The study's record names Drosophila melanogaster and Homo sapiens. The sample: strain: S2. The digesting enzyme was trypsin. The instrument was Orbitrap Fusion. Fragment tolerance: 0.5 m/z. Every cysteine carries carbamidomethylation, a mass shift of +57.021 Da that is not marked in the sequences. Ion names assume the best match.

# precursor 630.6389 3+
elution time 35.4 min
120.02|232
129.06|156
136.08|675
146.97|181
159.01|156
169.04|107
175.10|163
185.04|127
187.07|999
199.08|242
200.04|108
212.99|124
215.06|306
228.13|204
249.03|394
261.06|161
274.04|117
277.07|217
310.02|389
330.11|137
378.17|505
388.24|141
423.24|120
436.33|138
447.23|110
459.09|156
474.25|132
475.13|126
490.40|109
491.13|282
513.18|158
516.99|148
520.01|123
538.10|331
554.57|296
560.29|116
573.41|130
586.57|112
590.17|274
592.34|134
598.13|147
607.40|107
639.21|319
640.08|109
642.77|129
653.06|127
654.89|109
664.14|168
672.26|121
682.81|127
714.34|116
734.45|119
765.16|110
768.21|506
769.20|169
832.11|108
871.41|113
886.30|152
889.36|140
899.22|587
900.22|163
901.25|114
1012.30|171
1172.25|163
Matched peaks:
m/z 146.97: y1
m/z 310.02: y2
m/z 423.24: y3
m/z 538.10: y4
m/z 639.21: y5
m/z 768.21: y6
m/z 899.22: y7
m/z 1012.30: y8
m/z 1172.25: y9
m/z 586.57: y9++
m/z 215.06: b2
m/z 378.17: b3
m/z 491.13: b4
m/z 590.17: b5
m/z 734.45: b12++
m/z 187.07: a2
m/z 136.08: imm(Y)
m/z 640.08: y5 iso1
m/z 769.20: y6 iso1
m/z 900.22: y7 iso1
Possible identities:
- DVYIVQCLMETDLYK (secure, 99%)
Formula: C84H132N18O27S2
Precursor error: -0.1 ppm
Matched intensity: 50%